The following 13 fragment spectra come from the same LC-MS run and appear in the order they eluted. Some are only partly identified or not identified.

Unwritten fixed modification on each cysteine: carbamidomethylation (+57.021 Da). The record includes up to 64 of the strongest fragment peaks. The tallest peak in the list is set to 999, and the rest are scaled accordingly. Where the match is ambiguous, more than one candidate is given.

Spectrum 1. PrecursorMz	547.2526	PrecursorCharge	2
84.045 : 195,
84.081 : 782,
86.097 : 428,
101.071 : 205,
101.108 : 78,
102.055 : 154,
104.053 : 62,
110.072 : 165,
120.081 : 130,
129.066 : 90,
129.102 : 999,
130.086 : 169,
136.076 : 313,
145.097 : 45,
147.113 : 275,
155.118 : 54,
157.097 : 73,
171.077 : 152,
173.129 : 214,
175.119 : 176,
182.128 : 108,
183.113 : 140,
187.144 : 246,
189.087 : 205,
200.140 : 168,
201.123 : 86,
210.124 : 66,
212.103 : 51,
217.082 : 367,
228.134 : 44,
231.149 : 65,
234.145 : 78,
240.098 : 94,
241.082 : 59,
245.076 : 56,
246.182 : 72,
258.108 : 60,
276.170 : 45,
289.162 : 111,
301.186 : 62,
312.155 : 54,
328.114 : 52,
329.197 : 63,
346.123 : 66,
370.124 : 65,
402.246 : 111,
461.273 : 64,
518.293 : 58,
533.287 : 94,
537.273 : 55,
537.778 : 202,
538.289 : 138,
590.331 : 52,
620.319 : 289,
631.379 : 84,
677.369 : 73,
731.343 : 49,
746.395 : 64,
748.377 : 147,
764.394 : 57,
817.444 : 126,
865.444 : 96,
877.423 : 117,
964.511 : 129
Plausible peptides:
1. TDEQSMLNR (very high)
Modifications: none; Protein match: Ragulator complex protein LAMTOR1 (NEMVEDRAFT_v1g237860, A7RFI0)
Peaks accounted for: Imm-E-H2O (84.045), Imm-L/I (86.097), Imm-Q (101.071), Imm-E (102.055), Imm-M (104.053), y1 (175.119), a2 (189.087), b2 (217.082), y2 (289.162), b3-H2O (328.114), b3 (346.123), y3 (402.246), y4 (533.287), y5 (620.319), y6 (748.377), y7 (877.423)
Apparently also in the isolation window: QVTSSMGGVVK/2 at m/z 546.79, with y1 (147.113), b2 (228.134), y2 (246.182), y6 (590.331), y7 (677.369), y8 (764.394), y9 (865.444), y10 (964.511)

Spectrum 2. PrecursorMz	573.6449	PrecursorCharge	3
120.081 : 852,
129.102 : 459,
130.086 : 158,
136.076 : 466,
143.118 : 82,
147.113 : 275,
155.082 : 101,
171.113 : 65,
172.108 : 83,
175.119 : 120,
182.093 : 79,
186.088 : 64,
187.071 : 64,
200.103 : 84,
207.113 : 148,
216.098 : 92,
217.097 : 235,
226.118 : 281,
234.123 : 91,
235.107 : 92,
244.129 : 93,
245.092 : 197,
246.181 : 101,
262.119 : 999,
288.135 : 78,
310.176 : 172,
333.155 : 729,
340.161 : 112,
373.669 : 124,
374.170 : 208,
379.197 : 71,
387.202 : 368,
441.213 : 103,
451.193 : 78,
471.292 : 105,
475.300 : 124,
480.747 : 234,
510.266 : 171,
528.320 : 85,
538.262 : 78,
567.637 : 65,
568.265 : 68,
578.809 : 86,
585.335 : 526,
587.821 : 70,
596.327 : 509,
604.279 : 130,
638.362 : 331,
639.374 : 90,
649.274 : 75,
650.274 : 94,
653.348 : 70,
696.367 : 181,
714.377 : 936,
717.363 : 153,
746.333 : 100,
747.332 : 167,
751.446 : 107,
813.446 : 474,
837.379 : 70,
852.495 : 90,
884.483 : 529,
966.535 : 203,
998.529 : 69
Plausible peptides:
1. QAITNPQNTLYATKR (very high)
Modifications: none; Protein match: Stress-70 protein, mitochondrial (NEMVEDRAFT_v1g86017, A7RLN7)
Peaks accounted for: Imm-Y (136.076), a2 (172.108), y1 (175.119), b2-H2O (182.093), b2 (200.103), y4 (475.300), b5-H2O (510.266), precursor-H2O+++ (567.637), y10++ (596.327), y5 (638.362), y11++ (653.348), y6 (751.446), y7 (852.495), y8 (966.535)
Apparently also in the isolation window: ADDKLYMYK/2 at m/z 573.78, with y1 (147.113), b2 (187.071), y2 (310.176), y3 (441.213), y4 (604.279), y5 (717.363), b7 (837.379)

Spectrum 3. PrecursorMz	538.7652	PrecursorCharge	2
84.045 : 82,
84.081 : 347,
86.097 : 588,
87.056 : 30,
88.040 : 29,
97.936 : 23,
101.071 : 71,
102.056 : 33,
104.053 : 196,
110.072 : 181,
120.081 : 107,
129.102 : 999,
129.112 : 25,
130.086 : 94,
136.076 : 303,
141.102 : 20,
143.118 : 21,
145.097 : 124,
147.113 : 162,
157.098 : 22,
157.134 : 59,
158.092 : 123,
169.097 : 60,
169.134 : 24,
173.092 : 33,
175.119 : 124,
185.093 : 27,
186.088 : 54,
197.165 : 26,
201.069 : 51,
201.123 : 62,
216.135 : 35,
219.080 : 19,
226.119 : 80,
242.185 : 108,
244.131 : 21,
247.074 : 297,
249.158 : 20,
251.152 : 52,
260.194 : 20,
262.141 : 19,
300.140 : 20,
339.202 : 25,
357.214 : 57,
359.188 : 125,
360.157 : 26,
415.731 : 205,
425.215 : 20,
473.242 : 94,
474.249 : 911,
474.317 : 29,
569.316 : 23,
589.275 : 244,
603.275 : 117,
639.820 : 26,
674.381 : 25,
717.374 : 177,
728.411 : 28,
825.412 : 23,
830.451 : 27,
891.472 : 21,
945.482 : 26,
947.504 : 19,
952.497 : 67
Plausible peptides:
1. MDLKDPAMR (very high)
Modifications: none; Protein match: Large ribosomal subunit protein eL28 (NEMVEDRAFT_v1g236761, A7RYT2)
Peaks accounted for: Imm-K-NH3 (84.081), Imm-L/I (86.097), Imm-D (88.040), Imm-M (104.053), Imm-R (129.112), int PA-CO (141.102), y1-NH3 (158.092), int PA (169.097), y1 (175.119), int KD-CO (216.135), a2 (219.080), int LK (242.185), int KD (244.131), b2 (247.074), int DLK (357.214), y6++ (359.188), b3 (360.157), y7++ (415.731), y8++ (473.242), y4 (474.249), y5 (589.275), b5 (603.275), y6 (717.374), y7 (830.451), y8 (945.482)

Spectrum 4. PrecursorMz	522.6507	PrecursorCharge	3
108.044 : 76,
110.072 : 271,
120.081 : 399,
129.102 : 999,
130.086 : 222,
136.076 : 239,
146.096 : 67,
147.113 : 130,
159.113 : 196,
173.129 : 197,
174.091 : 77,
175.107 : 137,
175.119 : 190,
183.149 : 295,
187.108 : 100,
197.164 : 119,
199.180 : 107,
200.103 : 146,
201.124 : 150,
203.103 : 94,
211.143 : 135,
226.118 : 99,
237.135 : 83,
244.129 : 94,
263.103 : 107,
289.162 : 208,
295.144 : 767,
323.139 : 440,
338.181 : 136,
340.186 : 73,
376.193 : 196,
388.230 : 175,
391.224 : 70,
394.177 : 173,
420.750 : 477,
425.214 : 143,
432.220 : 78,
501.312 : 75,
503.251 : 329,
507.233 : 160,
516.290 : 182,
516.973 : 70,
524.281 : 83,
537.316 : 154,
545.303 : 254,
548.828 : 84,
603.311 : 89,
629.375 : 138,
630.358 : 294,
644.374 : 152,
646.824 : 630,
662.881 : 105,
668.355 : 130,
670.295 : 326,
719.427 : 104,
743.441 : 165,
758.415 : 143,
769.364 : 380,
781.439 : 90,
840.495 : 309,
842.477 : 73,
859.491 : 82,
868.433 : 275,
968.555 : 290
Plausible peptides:
1. KILDKPIEIQVGGR (high)
Modifications: none; Protein match: Probable ATP-dependent RNA helicase DDX46 (NEMVEDRAFT_v1g164776, A7S034)
Peaks accounted for: y1 (175.119), y3 (289.162), y4 (388.230), y5 (516.290), precursor-NH3+++ (516.973), y10++ (548.828), y6 (629.375), y12++ (662.881), y13++ (719.427), y7 (758.415), y9 (968.555)

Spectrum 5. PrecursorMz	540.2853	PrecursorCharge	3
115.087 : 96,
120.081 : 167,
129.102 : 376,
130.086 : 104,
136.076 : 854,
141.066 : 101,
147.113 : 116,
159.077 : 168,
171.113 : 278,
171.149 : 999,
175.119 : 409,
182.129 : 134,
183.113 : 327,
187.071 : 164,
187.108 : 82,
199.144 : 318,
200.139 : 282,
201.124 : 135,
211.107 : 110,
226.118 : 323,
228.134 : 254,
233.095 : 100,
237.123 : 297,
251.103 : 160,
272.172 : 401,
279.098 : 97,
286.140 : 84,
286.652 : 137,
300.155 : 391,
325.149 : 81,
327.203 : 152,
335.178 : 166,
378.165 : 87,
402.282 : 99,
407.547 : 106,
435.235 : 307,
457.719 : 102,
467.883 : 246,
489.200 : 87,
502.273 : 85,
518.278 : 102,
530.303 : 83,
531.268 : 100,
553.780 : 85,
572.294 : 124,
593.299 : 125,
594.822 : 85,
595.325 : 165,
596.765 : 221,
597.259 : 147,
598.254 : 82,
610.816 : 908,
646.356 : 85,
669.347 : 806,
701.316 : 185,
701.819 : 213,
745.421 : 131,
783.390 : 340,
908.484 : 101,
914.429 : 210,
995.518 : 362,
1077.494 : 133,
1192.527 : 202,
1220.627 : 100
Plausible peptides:
1. LGEVPQSYVEDVKR (very high)
Modifications: none; Protein match: phenylalanine--tRNA ligase (NEMVEDRAFT_v1g172762, A7SP79)
Peaks accounted for: Imm-Y (136.076), b2 (171.113), y1 (175.119), int GEV (286.140), b3 (300.155), y3 (402.282), y9-NH3++ (553.780), y10++ (610.816), y5 (646.356), y6 (745.421), y7 (908.484), y8 (995.518), y10 (1220.627)
Apparently also in the isolation window: VVQVDYMNPHYPR/3 at m/z 539.93, with b2 (199.144), y2 (272.172), b3 (327.203), y3 (435.235), y4 (572.294), y5 (669.347), y6 (783.390), y7 (914.429), y8 (1077.494), y9 (1192.527)

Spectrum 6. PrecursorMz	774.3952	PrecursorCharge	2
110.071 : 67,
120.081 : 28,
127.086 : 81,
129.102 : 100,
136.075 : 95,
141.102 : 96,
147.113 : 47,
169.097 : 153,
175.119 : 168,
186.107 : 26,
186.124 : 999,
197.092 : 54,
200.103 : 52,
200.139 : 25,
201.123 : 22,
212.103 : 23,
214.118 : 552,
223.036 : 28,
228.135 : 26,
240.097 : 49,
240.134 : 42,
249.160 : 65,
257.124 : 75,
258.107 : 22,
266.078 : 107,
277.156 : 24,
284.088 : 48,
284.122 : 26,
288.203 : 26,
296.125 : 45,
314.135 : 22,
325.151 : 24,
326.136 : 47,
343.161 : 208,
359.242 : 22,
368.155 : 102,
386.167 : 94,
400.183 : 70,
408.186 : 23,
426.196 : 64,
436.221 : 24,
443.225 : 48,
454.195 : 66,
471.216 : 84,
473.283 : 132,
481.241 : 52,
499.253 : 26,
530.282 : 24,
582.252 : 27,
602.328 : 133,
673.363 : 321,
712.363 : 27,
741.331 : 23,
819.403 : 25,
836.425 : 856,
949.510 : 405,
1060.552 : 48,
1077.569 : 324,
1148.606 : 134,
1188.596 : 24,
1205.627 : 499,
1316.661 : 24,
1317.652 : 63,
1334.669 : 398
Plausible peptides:
1. NVEGAQIYAENAIR (very high)
Modifications: none; Protein match: Charged multivesicular body protein 1a (NEMVEDRAFT_v1g173335, A7SQW1)
Peaks accounted for: Imm-Y (136.075), y1 (175.119), a2 (186.124), b2-NH3 (197.092), int AQ (200.103), b2 (214.118), int EGA-H2O (240.097), int IY-CO (249.160), int GAQ (257.124), int EGA (258.107), int IY (277.156), y2 (288.203), b3-H2O (325.151), b3-NH3 (326.136), b3 (343.161), y3 (359.242), int EGAQ (386.167), b4 (400.183), a5 (443.225), b5-NH3 (454.195), b5 (471.216), y4 (473.283), y9-H2O++ (530.282), b6-NH3 (582.252), y5 (602.328), y6 (673.363), b7 (712.363), y7-NH3 (819.403), y7 (836.425), y8 (949.510), y9-NH3 (1060.552), y9 (1077.569), y10 (1148.606), y11-NH3 (1188.596), y11 (1205.627), y12-H2O (1316.661), y12-NH3 (1317.652), y12 (1334.669)

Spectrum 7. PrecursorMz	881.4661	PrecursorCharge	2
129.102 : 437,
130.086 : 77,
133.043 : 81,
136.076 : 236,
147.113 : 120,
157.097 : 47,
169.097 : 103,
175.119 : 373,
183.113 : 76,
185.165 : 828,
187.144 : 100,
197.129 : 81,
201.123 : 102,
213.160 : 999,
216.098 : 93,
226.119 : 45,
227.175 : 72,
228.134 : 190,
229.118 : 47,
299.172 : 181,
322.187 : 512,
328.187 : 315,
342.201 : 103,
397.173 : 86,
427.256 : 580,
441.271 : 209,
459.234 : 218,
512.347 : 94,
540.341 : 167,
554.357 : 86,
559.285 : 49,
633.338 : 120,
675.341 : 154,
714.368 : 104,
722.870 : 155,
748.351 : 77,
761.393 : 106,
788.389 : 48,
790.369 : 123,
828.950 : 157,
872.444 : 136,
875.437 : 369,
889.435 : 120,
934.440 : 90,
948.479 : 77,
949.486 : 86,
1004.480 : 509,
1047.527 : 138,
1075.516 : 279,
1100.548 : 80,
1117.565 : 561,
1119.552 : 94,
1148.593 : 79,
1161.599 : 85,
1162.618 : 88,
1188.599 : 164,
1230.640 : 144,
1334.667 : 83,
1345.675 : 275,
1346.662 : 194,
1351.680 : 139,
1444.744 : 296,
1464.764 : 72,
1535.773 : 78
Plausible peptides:
1. VLSQSSLLDVIESDEK (moderate)
Peaks accounted for: y1-H2O (129.102), y1-NH3 (130.086), y1 (147.113), a2 (185.165), b2 (213.160), int LDV (328.187), int LLD (342.201), int LLDV (441.271), y8 (934.440), y9 (1047.527), y12 (1334.667)

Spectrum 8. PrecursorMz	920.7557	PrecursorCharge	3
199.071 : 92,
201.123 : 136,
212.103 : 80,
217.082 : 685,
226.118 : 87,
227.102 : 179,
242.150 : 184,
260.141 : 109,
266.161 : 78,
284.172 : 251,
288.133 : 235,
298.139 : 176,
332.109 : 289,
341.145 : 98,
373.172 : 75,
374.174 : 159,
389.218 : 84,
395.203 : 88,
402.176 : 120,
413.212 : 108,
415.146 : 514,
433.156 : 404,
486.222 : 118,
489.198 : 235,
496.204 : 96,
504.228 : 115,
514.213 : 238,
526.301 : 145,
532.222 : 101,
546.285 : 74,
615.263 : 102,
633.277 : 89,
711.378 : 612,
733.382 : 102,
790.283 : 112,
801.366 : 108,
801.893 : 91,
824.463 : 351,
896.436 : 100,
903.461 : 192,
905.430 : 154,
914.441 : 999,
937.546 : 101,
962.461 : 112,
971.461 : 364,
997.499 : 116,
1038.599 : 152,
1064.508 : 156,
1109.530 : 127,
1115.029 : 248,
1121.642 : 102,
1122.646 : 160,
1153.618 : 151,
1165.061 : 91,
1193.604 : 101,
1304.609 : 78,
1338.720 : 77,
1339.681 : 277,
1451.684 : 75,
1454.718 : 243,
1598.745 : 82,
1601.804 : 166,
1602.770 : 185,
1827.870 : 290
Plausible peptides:
1. SEDTVTWNPEFDGEDTLLGQIEHK (very high)
Modifications: none; Protein match: Nucleophosmin (NEMVEDRAFT_v1g241784, A7RZK8)
Peaks accounted for: b2-H2O (199.071), int TV (201.123), int NP (212.103), b2 (217.082), int PE (227.102), int QI (242.150), int TW-CO (260.141), y2-H2O (266.161), y2 (284.172), int TW (288.133), b3 (332.109), int NPE (341.145), y3-H2O (395.203), int TWN (402.176), y3 (413.212), b4-H2O (415.146), b4 (433.156), int PEFD (489.198), a5 (504.228), b5-H2O (514.213), y4 (526.301), b5 (532.222), b6-H2O (615.263), b6 (633.277), y6 (711.378), y7 (824.463), y16-H2O++ (905.430), y16++ (914.441), y8 (937.546), y17-H2O++ (962.461), y17++ (971.461), y9 (1038.599), y18++ (1064.508), y19++ (1115.029), y10 (1153.618), y12 (1339.681), y13 (1454.718), y14 (1601.804), y16 (1827.870)

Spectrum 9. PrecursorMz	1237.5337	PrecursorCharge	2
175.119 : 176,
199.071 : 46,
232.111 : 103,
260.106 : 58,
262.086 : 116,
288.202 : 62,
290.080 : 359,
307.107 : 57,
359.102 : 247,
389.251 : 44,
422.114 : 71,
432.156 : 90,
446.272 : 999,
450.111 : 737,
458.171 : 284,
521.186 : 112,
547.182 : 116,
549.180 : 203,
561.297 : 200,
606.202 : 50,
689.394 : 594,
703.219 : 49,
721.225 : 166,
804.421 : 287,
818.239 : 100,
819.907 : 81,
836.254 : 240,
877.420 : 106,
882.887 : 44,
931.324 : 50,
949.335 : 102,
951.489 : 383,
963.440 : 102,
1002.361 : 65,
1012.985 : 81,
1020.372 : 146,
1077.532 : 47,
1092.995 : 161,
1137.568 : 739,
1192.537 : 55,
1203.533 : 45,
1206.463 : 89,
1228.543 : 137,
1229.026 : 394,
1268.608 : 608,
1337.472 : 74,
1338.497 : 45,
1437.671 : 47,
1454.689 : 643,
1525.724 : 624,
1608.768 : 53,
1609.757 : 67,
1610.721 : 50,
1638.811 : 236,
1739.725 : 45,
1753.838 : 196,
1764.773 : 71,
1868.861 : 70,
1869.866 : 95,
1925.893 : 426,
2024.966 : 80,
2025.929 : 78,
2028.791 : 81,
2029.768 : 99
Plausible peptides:
1. CECVGDDIAWMWFDKDGTLR (very high)
Modifications: only the fixed ones; Protein match: phosphoenolpyruvate carboxykinase (GTP) (NEMVEDRAFT_v1g166171, A7S417)
Peaks accounted for: y1 (175.119), int CV-CO (232.111), int CV (260.106), a2 (262.086), y2 (288.202), b2 (290.080), y3 (389.251), a3 (422.114), int CVGD (432.156), y4 (446.272), b3 (450.111), a4 (521.186), b4 (549.180), y5 (561.297), b5 (606.202), y6 (689.394), b6-H2O (703.219), b6 (721.225), y7 (804.421), b7-H2O (818.239), y13++ (819.907), b7 (836.254), y14++ (877.420), b8-H2O (931.324), b8 (949.335), y8 (951.489), y16++ (963.440), b9-H2O (1002.361), y17++ (1012.985), b9 (1020.372), y18++ (1092.995), y9 (1137.568), b10 (1206.463), precursor-NH3++ (1229.026), y10 (1268.608), y11-NH3 (1437.671), y11 (1454.689), y12 (1525.724), y13 (1638.811), y14 (1753.838), y15 (1868.861), y15 13C (1869.866), y16 (1925.893), y17 (2024.966), b16 (2028.791)

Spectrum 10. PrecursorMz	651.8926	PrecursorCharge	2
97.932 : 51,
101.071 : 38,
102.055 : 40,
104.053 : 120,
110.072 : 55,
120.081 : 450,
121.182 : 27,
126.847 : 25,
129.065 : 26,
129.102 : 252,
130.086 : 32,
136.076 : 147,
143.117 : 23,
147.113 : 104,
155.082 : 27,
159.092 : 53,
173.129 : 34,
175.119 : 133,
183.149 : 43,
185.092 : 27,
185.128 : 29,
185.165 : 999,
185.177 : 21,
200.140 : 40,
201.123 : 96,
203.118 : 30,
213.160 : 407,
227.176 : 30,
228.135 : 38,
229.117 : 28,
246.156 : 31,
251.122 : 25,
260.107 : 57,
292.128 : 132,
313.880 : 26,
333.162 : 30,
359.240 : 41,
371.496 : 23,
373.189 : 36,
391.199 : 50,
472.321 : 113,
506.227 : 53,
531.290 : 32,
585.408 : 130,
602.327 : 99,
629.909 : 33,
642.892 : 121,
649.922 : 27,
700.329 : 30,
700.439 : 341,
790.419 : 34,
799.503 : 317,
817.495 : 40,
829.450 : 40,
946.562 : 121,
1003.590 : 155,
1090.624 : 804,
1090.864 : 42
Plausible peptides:
1. VLSGFVDIILAR (very high)
Modifications: none; Protein match: ornithine carbamoyltransferase (NEMVEDRAFT_v1g182282, A7RV06)
Peaks accounted for: Imm-F (120.081), int LS-CO (173.129), y1 (175.119), int LA (185.128), a2 (185.165), int LS (201.123), b2 (213.160), int II (227.176), int DI (229.117), y2 (246.156), int SGF (292.128), y3 (359.240), int SGFV (391.199), y4 (472.321), y5 (585.408), precursor-H2O++ (642.892), y6 (700.439), y7 (799.503), y8 (946.562), y9 (1003.590), y10 (1090.624)

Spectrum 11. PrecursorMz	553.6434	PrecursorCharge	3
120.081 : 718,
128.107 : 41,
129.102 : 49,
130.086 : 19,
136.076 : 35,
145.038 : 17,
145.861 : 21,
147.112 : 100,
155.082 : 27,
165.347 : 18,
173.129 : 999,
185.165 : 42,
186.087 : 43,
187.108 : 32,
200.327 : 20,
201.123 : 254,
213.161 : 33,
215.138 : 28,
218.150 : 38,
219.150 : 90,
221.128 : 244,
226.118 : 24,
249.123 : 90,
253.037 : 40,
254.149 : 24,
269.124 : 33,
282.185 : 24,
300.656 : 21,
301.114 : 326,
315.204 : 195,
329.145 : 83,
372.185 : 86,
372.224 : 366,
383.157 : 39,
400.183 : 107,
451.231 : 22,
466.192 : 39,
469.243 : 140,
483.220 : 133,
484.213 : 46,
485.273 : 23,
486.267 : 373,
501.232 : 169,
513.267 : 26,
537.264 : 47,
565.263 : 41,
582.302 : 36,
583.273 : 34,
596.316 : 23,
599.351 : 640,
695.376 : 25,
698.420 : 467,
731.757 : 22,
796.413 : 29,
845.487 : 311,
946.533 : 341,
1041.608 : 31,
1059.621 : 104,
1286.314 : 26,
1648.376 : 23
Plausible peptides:
1. SIANDVITFVLNGPAK (very high)
Modifications: none; Protein match: Carboxypeptidase Q (NEMVEDRAFT_v1g186283, A7S6G6)
Peaks accounted for: Imm-F (120.081), y1-H2O (129.102), y1-NH3 (130.086), y1 (147.112), int GP (155.082), a2 (173.129), int VI-CO (185.165), int AN (186.087), b2 (201.123), int VI (213.161), int IT (215.138), y2 (218.150), int TF-CO (221.128), int GPA (226.118), int TF (249.123), b3-H2O (254.149), int NGP (269.124), int AND (301.114), y3 (315.204), int NDV (329.145), y4 (372.224), int ANDV (400.183), y5-NH3 (469.243), b5-H2O (483.220), y5 (486.267), b5 (501.232), b6-NH3 (583.273), y6 (599.351), b7-H2O (695.376), y7 (698.420), b8-H2O (796.413), y8 (845.487), y9 (946.533), y10-H2O (1041.608), y10 (1059.621)

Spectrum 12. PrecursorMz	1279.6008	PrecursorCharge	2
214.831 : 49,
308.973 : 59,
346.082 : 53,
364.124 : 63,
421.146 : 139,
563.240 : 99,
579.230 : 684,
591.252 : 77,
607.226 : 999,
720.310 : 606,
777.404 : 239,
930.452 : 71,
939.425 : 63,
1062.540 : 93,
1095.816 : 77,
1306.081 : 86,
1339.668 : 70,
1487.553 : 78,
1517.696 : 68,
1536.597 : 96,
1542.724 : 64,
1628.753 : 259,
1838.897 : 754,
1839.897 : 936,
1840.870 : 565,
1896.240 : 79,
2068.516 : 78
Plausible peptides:
1. [Gln->pyro-Glu]-QHDGWLPISAMNYVADFLNMPR (high)
Modifications: cyclisation to pyroglutamate on the N-terminus; Protein match: NADH dehydrogenase [ubiquinone] flavoprotein 2, mitochondrial (NEMVEDRAFT_v1g90754, A7RRK0)
Peaks accounted for: b3 (364.124), b4 (421.146), a5 (579.230), b5 (607.226), b6 (720.310), y6 (777.404), b8 (930.452), y9 (1062.540), y14 (1628.753), y16 (1838.897), y16 13C (1839.897)

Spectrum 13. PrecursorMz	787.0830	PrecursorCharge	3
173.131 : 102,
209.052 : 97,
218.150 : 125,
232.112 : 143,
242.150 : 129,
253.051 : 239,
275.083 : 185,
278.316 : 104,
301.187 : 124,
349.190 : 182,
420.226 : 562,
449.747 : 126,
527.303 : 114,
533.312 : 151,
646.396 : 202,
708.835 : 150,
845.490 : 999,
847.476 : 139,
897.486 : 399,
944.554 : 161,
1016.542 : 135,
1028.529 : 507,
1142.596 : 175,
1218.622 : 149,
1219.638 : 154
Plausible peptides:
1. KGPMLIQEMINCVAQLIAMAK (very high)
Modifications: only the fixed ones; Protein match: J domain-containing protein (NEMVEDRAFT_v1g88731, A7RPA9)
Peaks accounted for: y2 (218.150), int IQ (242.150), int NC (275.083), y3 (349.190), y4 (420.226), b5 (527.303), y5 (533.312), y6 (646.396), y8 (845.490), b8 (897.486), y9 (944.554), b9 (1028.529), y11 (1218.622)

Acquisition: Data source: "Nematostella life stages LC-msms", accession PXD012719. The sample analysed here came from Nematostella vectensis. Proteins were digested with trypsin. Spectra were recorded on Q Exactive using HCD fragmentation.